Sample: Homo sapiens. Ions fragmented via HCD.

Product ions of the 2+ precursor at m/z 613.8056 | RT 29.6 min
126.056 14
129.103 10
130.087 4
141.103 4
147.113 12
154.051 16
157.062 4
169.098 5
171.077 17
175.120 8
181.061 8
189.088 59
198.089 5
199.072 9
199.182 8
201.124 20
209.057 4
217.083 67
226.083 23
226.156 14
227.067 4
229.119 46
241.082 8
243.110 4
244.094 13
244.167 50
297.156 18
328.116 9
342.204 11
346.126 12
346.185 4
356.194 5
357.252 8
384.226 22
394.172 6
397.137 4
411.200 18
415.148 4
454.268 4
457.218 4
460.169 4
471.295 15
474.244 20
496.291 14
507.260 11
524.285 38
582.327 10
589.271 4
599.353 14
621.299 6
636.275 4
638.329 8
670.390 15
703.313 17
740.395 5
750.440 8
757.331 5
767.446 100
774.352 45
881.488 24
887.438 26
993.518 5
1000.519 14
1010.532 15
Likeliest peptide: SEENPAQNLPK - secure
Mods: none
Calculated monoisotopic mass: 1225.5939 Da
Precursor mass error: +2.3 ppm
Share of listed intensity explained: 61%
Bond coverage: 9 of 10
Protein's organism: Homo sapiens
Precursor neutral mass: 1225.597 Da
Residues whose order the peaks leave open: S1-E2
Annotated peaks: 767.45 -> y7, 217.08 -> b2, 189.09 -> a2, 244.17 -> y2, 524.29 -> internal PAQNL, 881.49 -> y8, 226.08 -> internal EN-H2O, 384.23 -> y7++, 297.16 -> internal PAQ, 411.20 -> internal NPAQ, 670.39 -> y6, 1010.53 -> y9, 471.30 -> y4, 599.35 -> y5, 226.16 -> y2-H2O, 244.09 -> internal EN, 346.13 -> b3, 147.11 -> y1, 582.33 -> y5-NH3, 129.10 -> y1-H2O, 199.07 -> b2-H2O, 328.12 -> b3-H2O, 357.25 -> y3, 169.10 -> internal PA, 356.19 -> internal QNL, 454.27 -> y4-NH3, 130.09 -> y1-NH3, 460.17 -> b4, 243.11 -> internal QN, 141.10 -> internal PA-CO